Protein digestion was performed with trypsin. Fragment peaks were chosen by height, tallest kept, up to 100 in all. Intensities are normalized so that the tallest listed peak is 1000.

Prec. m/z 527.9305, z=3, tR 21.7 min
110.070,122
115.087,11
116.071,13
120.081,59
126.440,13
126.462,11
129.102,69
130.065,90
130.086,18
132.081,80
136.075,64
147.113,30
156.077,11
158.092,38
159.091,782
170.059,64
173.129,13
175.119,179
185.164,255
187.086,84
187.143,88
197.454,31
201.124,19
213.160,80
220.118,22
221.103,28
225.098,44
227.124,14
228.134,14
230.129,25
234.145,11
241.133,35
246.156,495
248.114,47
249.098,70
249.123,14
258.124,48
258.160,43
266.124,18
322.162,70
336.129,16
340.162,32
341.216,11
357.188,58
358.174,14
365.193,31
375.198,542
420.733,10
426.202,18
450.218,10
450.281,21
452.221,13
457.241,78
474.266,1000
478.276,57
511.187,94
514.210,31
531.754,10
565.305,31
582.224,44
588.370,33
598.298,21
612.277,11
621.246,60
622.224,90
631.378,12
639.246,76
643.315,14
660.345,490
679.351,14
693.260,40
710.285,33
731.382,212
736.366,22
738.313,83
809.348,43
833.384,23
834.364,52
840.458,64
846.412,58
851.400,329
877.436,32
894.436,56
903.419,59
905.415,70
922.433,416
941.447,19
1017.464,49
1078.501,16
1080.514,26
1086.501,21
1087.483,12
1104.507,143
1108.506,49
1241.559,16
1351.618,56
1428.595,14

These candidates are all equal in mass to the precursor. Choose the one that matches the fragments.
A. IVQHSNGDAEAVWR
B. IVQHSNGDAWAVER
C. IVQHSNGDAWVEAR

Option C.

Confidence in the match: 99%
Assignments: 110.070 = H immonium, 158.092 = y1-NH3, 159.091 = W immonium, 175.119 = y1, 185.164 = a2, 213.160 = b2, 225.098 = HS internal, 228.134 = VQ internal, 230.129 = AW-CO internal, 246.156 = y2, 258.124 = AW internal, 266.124 = QH internal, 322.162 = y5-NH3(2+), 341.216 = b3, 357.188 = y3-H2O, 358.174 = y3-NH3, 365.193 = VQH internal, 375.198 = y3, 426.202 = b8(2+), 450.281 = a4, 452.221 = y8(2+), 457.241 = y4-NH3, 474.266 = y4, 478.276 = b4, 565.305 = b5, 612.277 = y11-H2O(2+), 643.315 = y5-NH3, 660.345 = y5, 679.351 = b6, 731.382 = y6, 736.366 = b7, 833.384 = b8-H2O, 834.364 = b8-NH3, 846.412 = y7, 851.400 = b8, 894.436 = a9, 903.419 = y8, 905.415 = b9-NH3, 922.433 = b9, 1017.464 = y9, 1080.514 = a10, 1086.501 = y10-H2O, 1087.483 = y10-NH3, 1104.507 = y10, 1108.506 = b10, 1241.559 = y11, 1351.618 = y12-H2O